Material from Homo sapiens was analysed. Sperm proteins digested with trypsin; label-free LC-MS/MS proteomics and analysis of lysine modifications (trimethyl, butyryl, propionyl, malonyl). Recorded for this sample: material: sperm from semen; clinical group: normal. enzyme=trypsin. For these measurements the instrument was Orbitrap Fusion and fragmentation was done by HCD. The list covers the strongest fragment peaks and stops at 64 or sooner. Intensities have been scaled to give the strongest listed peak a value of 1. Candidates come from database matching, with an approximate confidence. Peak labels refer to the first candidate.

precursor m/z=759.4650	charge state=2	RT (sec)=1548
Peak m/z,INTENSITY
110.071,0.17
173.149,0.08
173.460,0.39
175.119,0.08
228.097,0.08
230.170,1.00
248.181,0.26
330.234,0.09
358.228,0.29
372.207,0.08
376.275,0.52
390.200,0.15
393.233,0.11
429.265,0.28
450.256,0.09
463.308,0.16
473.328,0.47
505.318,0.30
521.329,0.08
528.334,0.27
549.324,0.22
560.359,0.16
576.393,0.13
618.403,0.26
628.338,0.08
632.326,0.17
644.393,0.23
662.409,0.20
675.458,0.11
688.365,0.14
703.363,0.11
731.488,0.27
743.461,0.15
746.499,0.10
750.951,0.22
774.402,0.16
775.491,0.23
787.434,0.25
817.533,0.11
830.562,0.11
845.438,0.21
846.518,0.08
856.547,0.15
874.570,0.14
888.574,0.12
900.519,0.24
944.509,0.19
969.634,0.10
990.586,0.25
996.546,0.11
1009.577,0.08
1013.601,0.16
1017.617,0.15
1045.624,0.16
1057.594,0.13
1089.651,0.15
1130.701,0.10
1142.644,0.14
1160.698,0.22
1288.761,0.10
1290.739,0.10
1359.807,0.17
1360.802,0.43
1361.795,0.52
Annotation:
  230.170 intact tag
  330.234 a1
  358.228 b1
  376.275 y1
  429.265 b2
  505.318 y2
  528.334 b3
  618.403 y3
  688.365 b4
  731.488 y4
  750.951 prec-NH3²⁺
  787.434 b5
  830.562 y5
  900.519 b6
  990.586 y6
  1013.601 b7
  1089.651 y7
  1142.644 b8
  1160.698 y8
Proposed peptide: (+229.16)-QAVC(+57.02)VLIEK(+229.16)
Chance of being right: 90%
Modifications: a TMT 6/10/11-plex tag on the N-terminus, carbamidomethylation on C4 and a TMT 6/10/11-plex tag on K9 | Theoretical neutral mass: 1516.9053 Da | Share of listed intensity explained: 41% | Backbone bonds with an ion: 8 of 8 | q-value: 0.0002 | Protein match: Tubulin-specific chaperone D (TBCD, Q9BTW9) | Species: Homo sapiens | Precursor neutral mass: 1516.915 Da | Order not shown by the fragments: none